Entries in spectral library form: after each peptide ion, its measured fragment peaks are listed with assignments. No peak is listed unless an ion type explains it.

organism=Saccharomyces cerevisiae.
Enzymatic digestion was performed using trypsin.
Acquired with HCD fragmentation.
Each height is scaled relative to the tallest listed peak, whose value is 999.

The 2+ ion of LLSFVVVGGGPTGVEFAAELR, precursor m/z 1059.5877
120.08 / 99 "immonium F"; 175.12 / 97 "y1"; 199.15 / 36 "int VV"; 199.18 / 63 "a2"; 201.12 / 33 "int LS";
207.11 / 55 "int SF-CO"; 219.15 / 29 "int FV-CO"; 227.18 / 78 "b2"; 235.11 / 87 "int SF"; 243.14 / 30 "int EL";
247.14 / 49 "int FV"; 288.20 / 105 "y2"; 296.20 / 77 "b3-H2O"; 314.21 / 87 "b3"; 316.17 / 46 "int SFV-H2O";
330.18 / 59 "int LSF-H2O"; 334.18 / 219 "int SFV"; 346.21 / 28 "int FVV"; 348.19 / 31 "int LSF"; 417.25 / 28 "y3";
443.27 / 91 "b4-H2O"; 447.26 / 167 "int LSFV"; 461.28 / 59 "b4"; 488.29 / 51 "y4"; 532.35 / 99 "a5";
542.34 / 72 "b5-H2O"; 559.32 / 40 "y5"; 560.35 / 160 "b5"; 631.42 / 29 "a6"; 641.41 / 54 "b6-H2O";
659.42 / 84 "b6"; 706.39 / 68 "y6"; 835.43 / 83 "y7"; 934.51 / 28 "y8"; 991.53 / 51 "y9";
1189.63 / 243 "y11"; 1246.65 / 191 "y12"; 1303.67 / 321 "y13"; 1360.69 / 999 "y14"; 1459.76 / 495 "y15";
1558.83 / 297 "y16"; 1657.89 / 41 "y17"; 1658.90 / 46 "y17 isotope"
Assignment confidence: 0.99

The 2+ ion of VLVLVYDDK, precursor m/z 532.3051
129.10 / 570 "y1-H2O"; 130.09 / 257 "y1-NH3"; 136.08 / 999 "immonium Y"; 147.11 / 236 "y1"; 185.17 / 912 "a2";
213.16 / 889 "b2"; 312.23 / 201 "b3"; 326.24 / 85 "int LVL"; 377.17 / 184 "y3"; 540.23 / 310 "y4";
639.30 / 303 "y5"; 752.39 / 319 "y6"; 851.45 / 381 "y7"
Assignment confidence: 0.99

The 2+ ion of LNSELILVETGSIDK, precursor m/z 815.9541
129.10 / 204 "y1-H2O"; 130.09 / 101 "y1-NH3"; 147.11 / 134 "y1"; 199.18 / 479 "int LI-CO"; 200.14 / 135 "a2";
202.08 / 145 "int NS"; 211.11 / 123 "b2-NH3"; 217.08 / 136 "int SE"; 227.18 / 386 "int LI"; 228.14 / 342 "b2";
229.12 / 69 "int VE"; 262.14 / 161 "y2"; 297.16 / 81 "b3-H2O"; 315.17 / 126 "b3"; 330.17 / 231 "int SEL";
331.13 / 184 "int NSE"; 340.26 / 94 "int LIL"; 342.20 / 403 "int LVE"; 426.20 / 173 "b4-H2O"; 427.18 / 228 "b4-NH3";
443.25 / 88 "int SELI"; 444.21 / 316 "b4"; 462.26 / 84 "y4"; 519.28 / 167 "y5"; 539.28 / 127 "b5-H2O";
540.27 / 136 "b5-NH3"; 557.30 / 185 "b5"; 620.33 / 380 "y6"; 652.36 / 74 "b6-H2O"; 670.38 / 107 "b6";
731.36 / 105 "y7-H2O"; 749.37 / 443 "y7"; 848.44 / 580 "y8"; 961.52 / 999 "y9"; 1074.61 / 585 "y10";
1187.69 / 268 "y11"; 1316.74 / 75 "y12"; 1403.78 / 188 "y13"
Assignment confidence: 0.99

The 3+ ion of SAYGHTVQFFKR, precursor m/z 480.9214
110.07 / 679 "immonium H"; 120.08 / 195 "immonium F"; 131.08 / 999 "a2"; 136.08 / 380 "immonium Y"; 159.08 / 456 "b2";
175.12 / 247 "y1"; 358.16 / 80 "int YGH"; 450.29 / 60 "y3"; 522.80 / 70 "y8-H2O^2"; 551.30 / 60 "y9-H2O^2";
560.31 / 481 "y9^2"; 597.35 / 139 "y4"; 633.34 / 62 "y10-NH3^2"; 641.84 / 70 "y10^2"; 725.42 / 97 "y5";
824.48 / 122 "y6"; 925.54 / 225 "y7"
Assignment confidence: 0.99

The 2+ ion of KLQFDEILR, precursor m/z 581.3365
101.07 / 133 "immonium Q"; 101.11 / 158 "a1"; 102.06 / 217 "immonium E"; 120.08 / 999 "immonium F"; 158.09 / 83 "y1-NH3";
175.12 / 439 "y1"; 224.18 / 84 "b2-H2O"; 288.20 / 138 "y2"; 370.25 / 81 "b3"; 401.29 / 108 "y3";
451.74 / 87 "y7-H2O^2"; 530.33 / 290 "y4"; 645.36 / 190 "y5"; 792.43 / 442 "y6"; 920.49 / 747 "y7";
1033.57 / 680 "y8"
Assignment confidence: 0.99